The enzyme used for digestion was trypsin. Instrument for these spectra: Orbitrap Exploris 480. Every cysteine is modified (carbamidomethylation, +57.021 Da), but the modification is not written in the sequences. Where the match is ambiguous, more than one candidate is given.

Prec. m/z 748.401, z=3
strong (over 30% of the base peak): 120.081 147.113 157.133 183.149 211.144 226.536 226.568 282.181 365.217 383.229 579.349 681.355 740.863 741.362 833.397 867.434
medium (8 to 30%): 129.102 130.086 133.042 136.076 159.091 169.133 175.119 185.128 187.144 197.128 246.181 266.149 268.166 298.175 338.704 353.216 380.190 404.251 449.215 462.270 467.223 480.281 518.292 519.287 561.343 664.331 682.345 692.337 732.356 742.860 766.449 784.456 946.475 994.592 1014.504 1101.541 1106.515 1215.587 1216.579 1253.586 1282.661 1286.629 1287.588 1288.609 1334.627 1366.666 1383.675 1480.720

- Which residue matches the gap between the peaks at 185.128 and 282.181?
  Subtraction gives 97.053, which matches the residue mass of proline (P) (97.053).

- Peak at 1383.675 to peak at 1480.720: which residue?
  With a residue mass of 97.053, proline (P) matches the gap of 97.045.

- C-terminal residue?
  Lysine, written K.

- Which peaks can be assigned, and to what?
  imm(F) 120.081
y1-H2O 129.102
y1-NH3 130.086
imm(Y) 136.076
y1 147.113
a2 157.133
imm(W) 159.091
internal PV-CO 169.133
internal IP-CO 183.149
b2 185.128
internal PV 197.128
internal IP 211.144
y2 246.181
internal PPA 266.149
b3 282.181
internal TPV 298.175
internal VPPA 365.217
internal PPAN 380.190
internal PLAT 383.229
y4 404.251
internal PVPPA 462.270
internal PPANS 467.223
internal PLATP 480.281
y5 518.292
internal PLATPV 579.349
y6-NH3 664.331
y6 681.355
y12++ 692.337
y13-NH3++ 732.356
y13++ 740.863
y13++ 13C 741.362
y7 867.434
y8 1014.504
y9 1101.541
y10 1215.587
y12 1383.675
y13 1480.720

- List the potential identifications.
  AIPLATPVPPANSFWYNSAVK
Confidence in the match: high, 99%